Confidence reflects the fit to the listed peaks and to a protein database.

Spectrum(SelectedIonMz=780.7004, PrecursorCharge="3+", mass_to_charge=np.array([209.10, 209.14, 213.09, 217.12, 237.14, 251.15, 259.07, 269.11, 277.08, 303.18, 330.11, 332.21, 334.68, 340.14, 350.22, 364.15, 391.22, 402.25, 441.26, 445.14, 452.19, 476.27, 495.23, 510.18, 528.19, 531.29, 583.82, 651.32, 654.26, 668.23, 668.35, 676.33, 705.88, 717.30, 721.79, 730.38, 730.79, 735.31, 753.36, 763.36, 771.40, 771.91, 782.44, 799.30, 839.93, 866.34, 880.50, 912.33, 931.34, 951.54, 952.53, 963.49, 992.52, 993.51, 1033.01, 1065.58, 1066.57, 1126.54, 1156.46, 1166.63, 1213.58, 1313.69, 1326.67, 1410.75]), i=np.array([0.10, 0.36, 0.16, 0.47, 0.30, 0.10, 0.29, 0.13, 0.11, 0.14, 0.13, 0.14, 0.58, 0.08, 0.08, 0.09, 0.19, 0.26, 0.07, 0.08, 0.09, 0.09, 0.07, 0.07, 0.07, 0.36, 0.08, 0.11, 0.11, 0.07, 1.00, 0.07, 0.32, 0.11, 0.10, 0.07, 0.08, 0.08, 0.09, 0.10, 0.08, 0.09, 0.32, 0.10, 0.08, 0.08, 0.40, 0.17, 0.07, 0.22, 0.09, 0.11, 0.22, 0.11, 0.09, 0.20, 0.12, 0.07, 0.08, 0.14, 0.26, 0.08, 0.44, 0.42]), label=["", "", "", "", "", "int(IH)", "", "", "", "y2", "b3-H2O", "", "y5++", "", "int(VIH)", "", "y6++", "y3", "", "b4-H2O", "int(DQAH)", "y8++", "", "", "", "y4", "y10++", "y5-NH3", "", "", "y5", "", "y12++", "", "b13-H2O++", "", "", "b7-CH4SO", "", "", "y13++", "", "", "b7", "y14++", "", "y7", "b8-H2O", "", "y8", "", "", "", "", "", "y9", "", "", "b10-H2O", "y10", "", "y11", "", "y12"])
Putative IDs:
  EM[Oxidation]ADQAHMPFTNAVIHEVQR, almost certain
Calculated monoisotopic mass: 2339.0787 Da; From protein: Cytochrome P450 2D3 (Cyp2d3, P12938); Location: 349-368; Taxon: Rattus norvegicus; Precursor neutral mass: 2339.079 Da; Cleavage: one end was not made by the enzyme; Residues whose order the peaks leave open: E1-A6, Q19-R20

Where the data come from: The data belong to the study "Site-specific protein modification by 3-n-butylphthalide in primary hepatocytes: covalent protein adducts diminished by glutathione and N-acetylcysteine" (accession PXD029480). Material from Rattus norvegicus was analysed. Digestion of the proteins employed trypsin. Instrument = Q Exactive HF-X.